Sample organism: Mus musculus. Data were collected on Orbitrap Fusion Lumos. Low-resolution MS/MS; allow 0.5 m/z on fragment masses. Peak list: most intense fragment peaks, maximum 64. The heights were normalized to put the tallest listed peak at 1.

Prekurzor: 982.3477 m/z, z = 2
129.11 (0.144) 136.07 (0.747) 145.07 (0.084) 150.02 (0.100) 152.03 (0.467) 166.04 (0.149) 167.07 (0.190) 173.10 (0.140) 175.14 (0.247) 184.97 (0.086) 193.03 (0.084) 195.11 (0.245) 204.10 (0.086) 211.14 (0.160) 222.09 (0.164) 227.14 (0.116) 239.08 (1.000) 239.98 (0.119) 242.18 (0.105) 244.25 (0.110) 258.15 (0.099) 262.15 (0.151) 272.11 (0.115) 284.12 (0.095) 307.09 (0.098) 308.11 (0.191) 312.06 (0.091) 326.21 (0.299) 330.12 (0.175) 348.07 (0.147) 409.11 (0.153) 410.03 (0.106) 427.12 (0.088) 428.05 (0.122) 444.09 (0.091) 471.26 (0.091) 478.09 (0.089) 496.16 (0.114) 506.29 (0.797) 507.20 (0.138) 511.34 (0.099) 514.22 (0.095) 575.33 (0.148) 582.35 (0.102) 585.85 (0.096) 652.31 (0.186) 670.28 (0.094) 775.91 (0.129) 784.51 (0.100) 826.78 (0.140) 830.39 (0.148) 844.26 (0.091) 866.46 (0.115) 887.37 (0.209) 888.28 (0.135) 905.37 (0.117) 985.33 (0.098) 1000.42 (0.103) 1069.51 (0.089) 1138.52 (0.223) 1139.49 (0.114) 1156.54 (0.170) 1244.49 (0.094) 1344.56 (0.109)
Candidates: {"THSTSS(ph)S(ph)IGSGES(ph)PFSR": "outside chance, 30%", "THSTSSS(ph)IGS(ph)GES(ph)PFSR": "outside chance, 25%", "THSTSS(ph)SIGS(ph)GES(ph)PFSR": "outside chance, 20%", "THSTS(ph)S(ph)SIGSGES(ph)PFSR": "outside chance, 5%"}
Species: Mus musculus; Measured neutral mass: 1962.681 Da
Explained peaks under the best match:
129.11 (0.144) [?] 136.07 (0.747) [?] 145.07 (0.084) [?] 150.02 (0.100) [?] 152.03 (0.467) [?] 166.04 (0.149) [?] 167.07 (0.190) [?] 173.10 (0.140) [?] 175.14 (0.247) [y1] 184.97 (0.086) [?] 193.03 (0.084) [?] 195.11 (0.245) [?] 204.10 (0.086) [?] 211.14 (0.160) [a2] 222.09 (0.164) [?] 227.14 (0.116) [?] 239.08 (1.000) [b2] 239.98 (0.119) [?] 242.18 (0.105) [?] 244.25 (0.110) [?] 258.15 (0.099) [?] 262.15 (0.151) [y2] 272.11 (0.115) [?] 284.12 (0.095) [?] 307.09 (0.098) [?] 308.11 (0.191) [b3-H2O] 312.06 (0.091) [?] 326.21 (0.299) [b3] 330.12 (0.175) [?] 348.07 (0.147) [?] 409.11 (0.153) [b4-H2O or y3] 410.03 (0.106) [?] 427.12 (0.088) [b4] 428.05 (0.122) [?] 444.09 (0.091) [?] 471.26 (0.091) [?] 478.09 (0.089) [?] 496.16 (0.114) [b5-H2O] 506.29 (0.797) [y4] 507.20 (0.138) [y4 13C] 511.34 (0.099) [?] 514.22 (0.095) [b5] 575.33 (0.148) [y5-H3PO4] 582.35 (0.102) [?] 585.85 (0.096) [?] 652.31 (0.186) [?] 670.28 (0.094) [?] 775.91 (0.129) [?] 784.51 (0.100) [?] 826.78 (0.140) [?] 830.39 (0.148) [?] 844.26 (0.091) [?] 866.46 (0.115) [?] 887.37 (0.209) [?] 888.28 (0.135) [?] 905.37 (0.117) [y9-H3PO4] 985.33 (0.098) [?] 1000.42 (0.103) [?] 1069.51 (0.089) [?] 1138.52 (0.223) [?] 1139.49 (0.114) [?] 1156.54 (0.170) [?] 1244.49 (0.094) [?] 1344.56 (0.109) [?]